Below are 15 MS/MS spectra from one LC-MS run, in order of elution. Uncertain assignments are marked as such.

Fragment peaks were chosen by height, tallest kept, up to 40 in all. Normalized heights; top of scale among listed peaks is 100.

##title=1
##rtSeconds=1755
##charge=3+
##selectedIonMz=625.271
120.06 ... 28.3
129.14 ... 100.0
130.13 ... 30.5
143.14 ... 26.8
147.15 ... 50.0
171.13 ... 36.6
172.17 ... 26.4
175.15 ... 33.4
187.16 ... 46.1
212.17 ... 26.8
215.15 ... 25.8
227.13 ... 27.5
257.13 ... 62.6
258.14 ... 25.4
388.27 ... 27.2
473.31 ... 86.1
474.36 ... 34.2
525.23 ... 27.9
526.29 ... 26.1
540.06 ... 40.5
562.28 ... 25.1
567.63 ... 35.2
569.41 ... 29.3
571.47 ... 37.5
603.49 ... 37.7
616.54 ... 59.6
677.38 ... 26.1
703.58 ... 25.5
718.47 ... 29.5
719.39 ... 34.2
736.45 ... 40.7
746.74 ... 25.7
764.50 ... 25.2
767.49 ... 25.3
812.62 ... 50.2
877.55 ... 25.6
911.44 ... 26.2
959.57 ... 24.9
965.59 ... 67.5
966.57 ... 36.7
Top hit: NSWHPNPESM[Oxidation]GFPNDK isolated at M+1
Confidence: probable
Other contenders: n/a
Annotation: 120.06 immonium F, 129.14 y1-H2O, 147.15 y1, 388.27 b3, 473.31 y4, 474.36 y4 iso1, 525.23 b4 or b9++, 569.41 y10++, 677.38 y6, 719.39 b6-NH3, 736.45 b6, 911.44 y8

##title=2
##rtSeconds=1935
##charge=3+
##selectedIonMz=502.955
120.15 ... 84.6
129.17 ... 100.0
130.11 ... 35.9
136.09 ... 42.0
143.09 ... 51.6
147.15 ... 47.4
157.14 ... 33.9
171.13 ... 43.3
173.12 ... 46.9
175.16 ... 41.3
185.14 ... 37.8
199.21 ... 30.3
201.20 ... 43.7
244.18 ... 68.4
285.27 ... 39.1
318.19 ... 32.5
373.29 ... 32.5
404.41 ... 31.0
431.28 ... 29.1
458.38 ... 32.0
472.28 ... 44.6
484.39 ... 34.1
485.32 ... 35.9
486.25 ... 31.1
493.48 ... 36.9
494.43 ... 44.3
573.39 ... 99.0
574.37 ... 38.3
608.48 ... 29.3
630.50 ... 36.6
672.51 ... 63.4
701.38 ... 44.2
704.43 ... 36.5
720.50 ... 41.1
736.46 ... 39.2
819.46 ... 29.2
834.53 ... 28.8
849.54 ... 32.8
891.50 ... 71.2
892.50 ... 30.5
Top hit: [Carbamidomethyl]-KPLPDQVSIVEPK
Confidence: uncertain
Other contenders: KPLPD[Carbamidomethyl]QVSIVEPK (outside chance)
These differ only in where the modification sits.
Annotation under the best match: 129.17 y1-H2O, 147.15 y1, 244.18 y2, 373.29 y3, 472.28 y4, 493.48 b4, 608.48 b5, 672.51 y6, 736.46 b6

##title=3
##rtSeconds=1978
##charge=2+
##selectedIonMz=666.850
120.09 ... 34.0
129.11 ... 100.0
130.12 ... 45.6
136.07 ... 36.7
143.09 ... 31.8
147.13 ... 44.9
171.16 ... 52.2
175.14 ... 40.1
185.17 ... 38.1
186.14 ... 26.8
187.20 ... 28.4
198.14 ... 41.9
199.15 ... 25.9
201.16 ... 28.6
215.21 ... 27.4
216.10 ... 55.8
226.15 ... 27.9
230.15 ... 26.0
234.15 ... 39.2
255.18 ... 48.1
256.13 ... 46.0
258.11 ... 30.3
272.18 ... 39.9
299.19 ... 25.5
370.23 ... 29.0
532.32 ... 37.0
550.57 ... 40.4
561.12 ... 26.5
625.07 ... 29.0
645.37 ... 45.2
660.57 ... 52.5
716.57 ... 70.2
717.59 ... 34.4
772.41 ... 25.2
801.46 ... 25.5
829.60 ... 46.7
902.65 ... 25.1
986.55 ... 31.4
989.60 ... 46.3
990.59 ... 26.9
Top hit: [Carbamidomethyl]-GTQC[Carbamidomethyl]IAINAISK
Confidence: favoured
Other contenders: n/a
Annotation: 129.11 y1-H2O, 147.13 y1, 198.14 b2-H2O, 216.10 b2, 234.15 y2, 532.32 y5, 645.37 y6, 716.57 y7, 717.59 y7 iso1, 801.46 b7, 829.60 y8, 986.55 b9, 989.60 y9, 990.59 y9 iso1

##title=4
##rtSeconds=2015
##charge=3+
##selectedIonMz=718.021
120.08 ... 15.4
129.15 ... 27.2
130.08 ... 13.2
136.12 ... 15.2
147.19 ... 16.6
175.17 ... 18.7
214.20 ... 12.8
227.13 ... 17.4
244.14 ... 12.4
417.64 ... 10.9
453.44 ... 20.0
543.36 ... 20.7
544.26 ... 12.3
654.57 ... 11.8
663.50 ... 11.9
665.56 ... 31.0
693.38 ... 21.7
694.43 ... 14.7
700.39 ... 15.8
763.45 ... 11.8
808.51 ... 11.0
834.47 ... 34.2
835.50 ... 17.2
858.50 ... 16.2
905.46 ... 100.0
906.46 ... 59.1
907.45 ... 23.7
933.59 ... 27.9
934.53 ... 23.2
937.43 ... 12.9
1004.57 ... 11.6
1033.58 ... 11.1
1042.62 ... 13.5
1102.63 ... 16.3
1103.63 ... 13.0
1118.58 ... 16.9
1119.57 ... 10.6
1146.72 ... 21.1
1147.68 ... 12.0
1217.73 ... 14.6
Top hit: LRSEYNAVVNVPDTNSSER isolated at M+2
Confidence: secure
Other contenders: n/a
Annotation: 136.12 immonium Y, 175.17 y1, 453.44 y8++, 693.38 y6, 763.45 b6, 808.51 y7, 834.47 b7, 835.50 b7 iso1, 905.46 y8, 906.46 y8 iso1, 933.59 b8, 1004.57 y9, 1118.58 y10, 1119.57 y10 iso1, 1146.72 b10, 1147.68 b10 iso1, 1217.73 y11

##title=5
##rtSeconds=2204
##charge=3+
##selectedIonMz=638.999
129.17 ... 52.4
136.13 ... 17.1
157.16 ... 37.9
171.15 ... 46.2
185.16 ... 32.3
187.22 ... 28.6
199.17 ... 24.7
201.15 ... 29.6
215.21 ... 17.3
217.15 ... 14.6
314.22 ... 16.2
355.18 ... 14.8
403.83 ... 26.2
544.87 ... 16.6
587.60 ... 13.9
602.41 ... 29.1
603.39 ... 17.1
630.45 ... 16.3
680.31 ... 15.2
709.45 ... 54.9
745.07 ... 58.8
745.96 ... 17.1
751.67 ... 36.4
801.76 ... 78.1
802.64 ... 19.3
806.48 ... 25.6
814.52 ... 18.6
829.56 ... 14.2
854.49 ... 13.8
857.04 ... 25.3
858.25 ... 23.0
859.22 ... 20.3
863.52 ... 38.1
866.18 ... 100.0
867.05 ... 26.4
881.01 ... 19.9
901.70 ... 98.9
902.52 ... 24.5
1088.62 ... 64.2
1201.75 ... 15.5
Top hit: VVTLSDSSGTIHDPSGITK isolated at M+1
Confidence: uncertain
Other contenders: n/a
Annotation: 129.17 y1-H2O, 171.15 a2, 199.17 b2, 602.41 y6, 751.67 y15++, 854.49 y8

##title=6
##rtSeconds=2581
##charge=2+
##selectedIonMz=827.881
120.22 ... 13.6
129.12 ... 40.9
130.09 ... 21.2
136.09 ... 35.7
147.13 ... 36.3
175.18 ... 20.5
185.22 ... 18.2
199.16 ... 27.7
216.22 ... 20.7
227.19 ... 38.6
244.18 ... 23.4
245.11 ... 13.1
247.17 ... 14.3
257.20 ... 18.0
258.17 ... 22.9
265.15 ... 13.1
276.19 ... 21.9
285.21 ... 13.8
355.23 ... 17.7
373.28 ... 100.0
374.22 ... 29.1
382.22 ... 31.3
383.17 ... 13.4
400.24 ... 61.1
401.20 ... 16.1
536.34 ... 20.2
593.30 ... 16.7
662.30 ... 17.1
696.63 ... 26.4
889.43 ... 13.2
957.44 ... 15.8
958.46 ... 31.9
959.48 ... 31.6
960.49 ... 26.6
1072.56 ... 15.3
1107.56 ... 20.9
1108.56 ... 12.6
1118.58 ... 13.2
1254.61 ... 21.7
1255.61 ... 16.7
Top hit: FDHFDLNATGYPEK isolated at M+1
Confidence: secure
Other contenders: n/a
Annotation: 129.12 y1-H2O, 136.09 immonium Y, 147.13 y1, 258.17 y2-H2O, 276.19 y2, 355.23 y3-H2O, 373.28 y3, 374.22 y3 iso1, 382.22 b3-H2O, 400.24 b3, 401.20 b3 iso1, 536.34 y4, 593.30 y5, 662.30 b5, 696.63 y12++, 889.43 b7, 960.49 b8, 1107.56 y10, 1108.56 y10 iso1, 1118.58 b10, 1254.61 y11, 1255.61 y11 iso1

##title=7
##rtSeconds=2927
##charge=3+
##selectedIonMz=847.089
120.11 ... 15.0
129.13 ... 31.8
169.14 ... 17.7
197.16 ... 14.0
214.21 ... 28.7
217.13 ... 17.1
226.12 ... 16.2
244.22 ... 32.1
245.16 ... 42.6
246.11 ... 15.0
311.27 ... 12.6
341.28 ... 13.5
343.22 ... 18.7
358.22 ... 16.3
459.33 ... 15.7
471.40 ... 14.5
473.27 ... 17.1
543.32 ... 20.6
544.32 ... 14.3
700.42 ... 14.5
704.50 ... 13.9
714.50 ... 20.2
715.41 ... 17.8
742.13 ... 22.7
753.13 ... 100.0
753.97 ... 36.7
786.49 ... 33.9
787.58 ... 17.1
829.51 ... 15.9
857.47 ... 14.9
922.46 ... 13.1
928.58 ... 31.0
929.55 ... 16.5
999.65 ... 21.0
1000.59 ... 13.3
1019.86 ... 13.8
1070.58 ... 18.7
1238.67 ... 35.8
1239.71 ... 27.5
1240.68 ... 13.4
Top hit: VNEPFIDLQPM[Oxidation]PAAAAAPDDSKPK isolated at M+1
Confidence: secure
Other contenders: n/a
Annotation: 120.11 immonium F, 129.13 y1-H2O, 197.16 b2-NH3, 214.21 b2, 244.22 y2, 343.22 b3, 459.33 y4, 700.42 b6, 742.13 y15++, 786.49 y7, 787.58 y7 iso1, 857.47 y8, 928.58 y9 or b8, 999.65 y10, 1000.59 y10 iso1, 1070.58 y11, 1238.67 y13, 1239.71 y13 iso1

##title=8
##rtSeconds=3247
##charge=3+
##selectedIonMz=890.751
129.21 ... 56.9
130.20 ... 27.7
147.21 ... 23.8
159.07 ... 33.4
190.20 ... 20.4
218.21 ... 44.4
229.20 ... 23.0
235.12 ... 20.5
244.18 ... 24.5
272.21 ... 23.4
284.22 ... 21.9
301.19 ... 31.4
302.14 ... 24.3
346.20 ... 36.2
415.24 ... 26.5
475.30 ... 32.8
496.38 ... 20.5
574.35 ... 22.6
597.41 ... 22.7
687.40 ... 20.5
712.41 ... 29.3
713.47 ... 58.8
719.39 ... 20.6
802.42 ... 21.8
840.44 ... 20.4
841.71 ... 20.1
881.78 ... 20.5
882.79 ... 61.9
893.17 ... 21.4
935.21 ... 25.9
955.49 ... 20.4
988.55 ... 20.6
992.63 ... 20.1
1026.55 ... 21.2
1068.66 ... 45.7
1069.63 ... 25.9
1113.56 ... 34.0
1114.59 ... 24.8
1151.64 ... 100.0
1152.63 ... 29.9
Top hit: [Carbamidomethyl]-C[Carbamidomethyl]KEVIDWLDVNQSADKSEYDAK
Confidence: favoured
Other contenders: n/a
Annotation: 129.21 y1-H2O, 147.21 y1, 159.07 immonium W, 190.20 a1, 218.21 y2, 346.20 b2, 475.30 b3, 496.38 y4, 574.35 b4, 687.40 b5, 712.41 y6, 802.42 b6, 840.44 y7, 935.21 y16++, 955.49 y8, 988.55 b7, 992.63 y17++, 1026.55 y9, 1113.56 y10, 1114.59 y10 iso1

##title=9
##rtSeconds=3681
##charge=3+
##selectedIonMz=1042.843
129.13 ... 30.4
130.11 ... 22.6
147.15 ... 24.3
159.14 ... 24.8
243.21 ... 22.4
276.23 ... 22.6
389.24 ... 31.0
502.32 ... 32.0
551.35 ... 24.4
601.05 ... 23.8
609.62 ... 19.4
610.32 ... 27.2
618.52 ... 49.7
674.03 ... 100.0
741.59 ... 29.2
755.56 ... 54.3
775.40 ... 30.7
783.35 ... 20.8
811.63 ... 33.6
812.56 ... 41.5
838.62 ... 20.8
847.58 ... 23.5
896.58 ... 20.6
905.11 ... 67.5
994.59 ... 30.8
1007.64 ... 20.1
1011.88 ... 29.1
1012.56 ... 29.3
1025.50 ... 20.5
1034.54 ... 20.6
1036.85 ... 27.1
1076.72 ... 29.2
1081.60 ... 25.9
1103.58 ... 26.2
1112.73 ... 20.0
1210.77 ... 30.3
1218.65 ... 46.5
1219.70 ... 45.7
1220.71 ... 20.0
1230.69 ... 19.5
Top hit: KGHLDDSLQSHQYLADVDEAQSWLLEK isolated at M+1
Confidence: secure
Other contenders: n/a
Annotation: 129.13 y1-H2O, 147.15 y1, 159.14 immonium W, 276.23 y2, 389.24 y3, 502.32 y4, 551.35 b5, 674.03 b12++, 755.56 b13++, 775.40 y6, 838.62 b15-H2O++, 847.58 b15++, 905.11 b16++, 994.59 b9, 1011.88 b18++, 1036.85 precursor-H2O+++, 1076.72 b19++, 1081.60 b10, 1103.58 y9, 1210.77 b22-H2O++, 1218.65 y10 or b11, 1230.69 y21++

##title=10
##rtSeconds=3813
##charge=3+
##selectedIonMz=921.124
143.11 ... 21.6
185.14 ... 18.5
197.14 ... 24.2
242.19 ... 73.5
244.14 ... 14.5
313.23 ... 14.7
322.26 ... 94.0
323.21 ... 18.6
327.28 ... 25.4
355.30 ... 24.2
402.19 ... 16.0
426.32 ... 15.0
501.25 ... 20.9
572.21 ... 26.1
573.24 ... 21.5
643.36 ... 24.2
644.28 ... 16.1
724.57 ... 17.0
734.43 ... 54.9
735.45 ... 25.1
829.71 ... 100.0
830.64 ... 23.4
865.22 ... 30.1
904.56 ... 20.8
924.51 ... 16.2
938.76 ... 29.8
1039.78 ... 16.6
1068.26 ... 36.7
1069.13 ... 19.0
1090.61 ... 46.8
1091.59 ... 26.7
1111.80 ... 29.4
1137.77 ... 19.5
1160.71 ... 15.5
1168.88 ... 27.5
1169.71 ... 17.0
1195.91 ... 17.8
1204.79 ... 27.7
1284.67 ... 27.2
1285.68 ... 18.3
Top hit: AAVLANSGSDFAPIYH[Carbamidomethyl]GEGIPSIDFR
Confidence: favoured
Other contenders: n/a
Annotation: 143.11 b2, 242.19 b3, 322.26 y2, 327.28 a4, 355.30 b4, 426.32 b5, 724.57 y12++, 734.43 y6, 735.45 y6 iso1, 829.71 y14++, 865.22 y15++ or b17++, 904.56 y8, 938.76 y16++, 1039.78 y18++, 1068.26 y19++, 1090.61 y10, 1091.59 y10 iso1, 1111.80 y20++, 1168.88 y21++, 1284.67 y11, 1285.68 y11 iso1

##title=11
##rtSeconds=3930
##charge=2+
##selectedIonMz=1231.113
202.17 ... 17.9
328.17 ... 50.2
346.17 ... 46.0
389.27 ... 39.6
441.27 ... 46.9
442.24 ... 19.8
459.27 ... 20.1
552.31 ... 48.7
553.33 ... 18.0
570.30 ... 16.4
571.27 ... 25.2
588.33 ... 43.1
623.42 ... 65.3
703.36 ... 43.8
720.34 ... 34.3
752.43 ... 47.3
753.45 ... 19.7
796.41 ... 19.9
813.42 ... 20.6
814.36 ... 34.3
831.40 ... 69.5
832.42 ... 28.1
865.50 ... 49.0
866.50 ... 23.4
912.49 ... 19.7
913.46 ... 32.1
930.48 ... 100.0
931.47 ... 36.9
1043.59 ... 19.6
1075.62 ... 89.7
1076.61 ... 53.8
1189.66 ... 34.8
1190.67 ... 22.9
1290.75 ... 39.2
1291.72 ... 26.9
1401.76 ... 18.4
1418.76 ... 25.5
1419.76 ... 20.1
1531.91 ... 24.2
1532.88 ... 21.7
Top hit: [Carbamidomethyl]-SGGSLEDQVIQTNPILEAYGNAK
Confidence: uncertain
Other contenders: n/a
Annotation: 202.17 b2, 328.17 b4-H2O, 346.17 b4, 389.27 y4, 441.27 b5-H2O, 459.27 b5, 552.31 y5, 553.33 y5 iso1, 570.30 b6-H2O, 571.27 b6-NH3, 588.33 b6, 623.42 y6, 703.36 b7, 752.43 y7, 753.45 y7 iso1, 813.42 b8-H2O, 814.36 b8-NH3, 831.40 b8, 832.42 b8 iso1, 865.50 y8, 866.50 y8 iso1, 912.49 b9-H2O, 913.46 b9-NH3, 930.48 b9, 931.47 b9 iso1, 1043.59 b10, 1075.62 y10, 1076.61 y10 iso1, 1189.66 y11, 1190.67 y11 iso1, 1290.75 y12, 1291.72 y12 iso1, 1401.76 y13-NH3, 1418.76 y13, 1419.76 y13 iso1, 1531.91 y14, 1532.88 y14 iso1

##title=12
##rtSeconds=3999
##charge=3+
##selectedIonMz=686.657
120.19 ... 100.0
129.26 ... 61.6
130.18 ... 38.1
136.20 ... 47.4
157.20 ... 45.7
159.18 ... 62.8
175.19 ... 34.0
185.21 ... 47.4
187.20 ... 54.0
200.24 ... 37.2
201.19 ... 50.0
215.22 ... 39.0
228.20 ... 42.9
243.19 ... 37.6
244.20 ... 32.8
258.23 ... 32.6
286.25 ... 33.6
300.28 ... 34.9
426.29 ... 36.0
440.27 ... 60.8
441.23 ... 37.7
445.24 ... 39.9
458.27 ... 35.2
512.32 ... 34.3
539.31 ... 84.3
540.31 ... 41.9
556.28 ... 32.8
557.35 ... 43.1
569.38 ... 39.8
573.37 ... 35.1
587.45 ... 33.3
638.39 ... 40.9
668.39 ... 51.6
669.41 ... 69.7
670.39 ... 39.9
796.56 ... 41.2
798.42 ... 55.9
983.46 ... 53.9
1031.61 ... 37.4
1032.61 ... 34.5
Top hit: ALAEGDLAWFGQC[Carbamidomethyl]VSNYR isolated at M+1
Confidence: probable
Other contenders: n/a
Annotation: 120.19 immonium F, 136.20 immonium Y, 157.20 a2 or y1-H2O, 159.18 immonium W, 175.19 y1, 185.21 b2, 228.20 a3, 539.31 y4, 557.35 b6, 638.39 y5, 798.42 y6, 983.46 y8

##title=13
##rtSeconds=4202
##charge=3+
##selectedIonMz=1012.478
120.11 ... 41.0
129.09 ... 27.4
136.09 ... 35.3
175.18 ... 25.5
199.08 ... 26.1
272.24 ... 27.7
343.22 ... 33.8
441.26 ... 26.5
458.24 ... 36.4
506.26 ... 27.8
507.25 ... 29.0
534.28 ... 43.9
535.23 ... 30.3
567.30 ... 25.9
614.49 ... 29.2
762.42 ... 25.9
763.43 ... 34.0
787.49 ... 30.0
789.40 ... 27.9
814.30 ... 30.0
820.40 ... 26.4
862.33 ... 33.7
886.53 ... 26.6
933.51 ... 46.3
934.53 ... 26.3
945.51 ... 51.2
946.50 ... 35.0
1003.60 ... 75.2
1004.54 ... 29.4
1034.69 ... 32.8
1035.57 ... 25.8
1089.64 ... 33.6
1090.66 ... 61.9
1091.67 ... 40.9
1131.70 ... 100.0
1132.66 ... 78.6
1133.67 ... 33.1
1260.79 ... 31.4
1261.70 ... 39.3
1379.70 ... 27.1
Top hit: IGQTNPDNYYC[Carbamidomethyl]DTITFPTAFTGVDPVK isolated at M+1
Confidence: probable
Other contenders: n/a
Annotation: 120.11 immonium F, 129.09 y1-H2O, 136.09 immonium Y, 343.22 y3, 441.26 y4-NH3, 458.24 y4, 614.49 y6, 862.33 y8, 933.51 y9, 934.53 y9 iso1, 1003.60 b9, 1004.54 b9 iso1, 1034.69 y10, 1035.57 y10 iso1, 1131.70 y11, 1132.66 y11 iso1, 1379.70 y13

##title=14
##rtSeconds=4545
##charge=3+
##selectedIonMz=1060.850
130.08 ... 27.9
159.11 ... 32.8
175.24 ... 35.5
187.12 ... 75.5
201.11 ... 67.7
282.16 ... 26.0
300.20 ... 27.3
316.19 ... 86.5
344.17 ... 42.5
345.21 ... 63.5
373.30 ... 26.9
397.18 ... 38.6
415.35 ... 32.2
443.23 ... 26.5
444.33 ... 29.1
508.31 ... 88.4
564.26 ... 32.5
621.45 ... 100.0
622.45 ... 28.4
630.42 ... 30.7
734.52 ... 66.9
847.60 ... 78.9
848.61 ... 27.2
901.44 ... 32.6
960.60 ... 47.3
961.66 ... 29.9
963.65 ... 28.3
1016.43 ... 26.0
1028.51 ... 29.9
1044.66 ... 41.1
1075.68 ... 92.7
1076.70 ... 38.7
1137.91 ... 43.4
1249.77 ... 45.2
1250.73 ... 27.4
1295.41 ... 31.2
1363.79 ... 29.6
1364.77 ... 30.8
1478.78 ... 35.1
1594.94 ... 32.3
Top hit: GEEYLGQEGEATEEIEDDNKSILWALLK isolated at M+1
Confidence: probable
Other contenders: n/a
Annotation: 130.08 y1-NH3, 159.11 immonium W, 187.12 b2, 316.19 b3, 373.30 y3, 444.33 y4, 630.42 y5, 901.44 y24+++, 963.65 b9, 1044.66 y18++, 1137.91 y20++

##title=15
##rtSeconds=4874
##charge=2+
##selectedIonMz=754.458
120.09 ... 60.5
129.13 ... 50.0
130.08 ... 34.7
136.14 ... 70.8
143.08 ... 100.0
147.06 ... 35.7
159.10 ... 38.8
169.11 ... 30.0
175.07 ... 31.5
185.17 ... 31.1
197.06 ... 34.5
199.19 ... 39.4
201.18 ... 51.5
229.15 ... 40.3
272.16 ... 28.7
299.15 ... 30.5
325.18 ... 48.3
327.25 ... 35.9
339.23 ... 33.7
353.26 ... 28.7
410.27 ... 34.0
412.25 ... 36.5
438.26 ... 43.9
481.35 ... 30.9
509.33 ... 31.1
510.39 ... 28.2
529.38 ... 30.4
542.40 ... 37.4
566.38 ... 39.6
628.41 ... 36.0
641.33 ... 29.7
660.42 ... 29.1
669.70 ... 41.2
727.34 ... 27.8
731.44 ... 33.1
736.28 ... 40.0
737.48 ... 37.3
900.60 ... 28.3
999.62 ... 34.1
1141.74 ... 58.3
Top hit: [Carbamidomethyl]-IPVAAVEVLEAVIK
Confidence: probable
Other contenders: n/a
Annotation: 129.13 y1-H2O, 143.08 a1, 147.06 y1, 339.23 a3, 412.25 y4-H2O, 438.26 b4, 509.33 b5, 660.42 y13-H2O++, 669.70 y13++, 900.60 y8, 999.62 y9, 1141.74 y11

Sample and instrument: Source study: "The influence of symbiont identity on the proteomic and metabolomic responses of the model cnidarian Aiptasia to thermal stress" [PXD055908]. This sample is of Exaiptasia diaphana origin. Recorded for this sample: material: host tissue fraction (symbionts removed). Protein digestion was performed with trypsin. Run on Orbitrap Fusion Lumos, fragmented with HCD. Low-resolution MS/MS; allow 0.5 m/z on fragment masses.